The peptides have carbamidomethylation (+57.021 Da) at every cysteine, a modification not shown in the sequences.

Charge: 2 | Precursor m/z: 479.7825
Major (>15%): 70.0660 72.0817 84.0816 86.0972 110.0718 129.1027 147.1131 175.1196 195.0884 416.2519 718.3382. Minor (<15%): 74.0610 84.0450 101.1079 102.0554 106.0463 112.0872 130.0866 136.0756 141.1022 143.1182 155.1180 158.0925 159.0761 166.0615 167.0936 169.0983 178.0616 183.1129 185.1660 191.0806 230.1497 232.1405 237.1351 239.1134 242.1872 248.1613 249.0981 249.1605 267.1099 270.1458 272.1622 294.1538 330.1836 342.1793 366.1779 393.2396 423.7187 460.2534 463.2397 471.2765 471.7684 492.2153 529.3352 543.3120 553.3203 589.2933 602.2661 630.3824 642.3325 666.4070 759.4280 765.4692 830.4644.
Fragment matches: [(129.10, "y1-18"), (84.08, "Imm-K-17"), (416.25, "y4"), (70.07, "Imm-P"), (86.10, "Imm-L/I"), (147.11, "y1"), (830.46, "y8"), (130.09, "y1-17"), (759.43, "y7"), (248.16, "y2"), (74.06, "Imm-T"), (101.11, "a1"), (270.15, "internal PAT"), (543.31, "b5"), (102.06, "Imm-E"), (183.11, "b2-17"), (272.16, "b5^2"), (630.38, "y6"), (230.15, "y2-18"), (84.05, "Imm-E-18"), (529.34, "y5")]
Assignment: KAETLPATK (confidence 0.99)
Modified residues: none
Chemical formula: C42H75N11O14
Mass error: +1.0 ppm
Matched intensity: 55%
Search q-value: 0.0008
Species: Streptomyces rimosus
Precursor neutral mass: 957.550 Da
Peptide ends: one end was not made by the enzyme

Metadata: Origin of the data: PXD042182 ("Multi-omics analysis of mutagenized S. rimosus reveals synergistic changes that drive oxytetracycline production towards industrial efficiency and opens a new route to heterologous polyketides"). Derived from Streptomyces rimosus subsp. rimosus. Proteolysis: trypsin. The mass spectrometer used for acquisition was Q Exactive HF. Charge deconvolution was applied to those fragments whose charge was readable.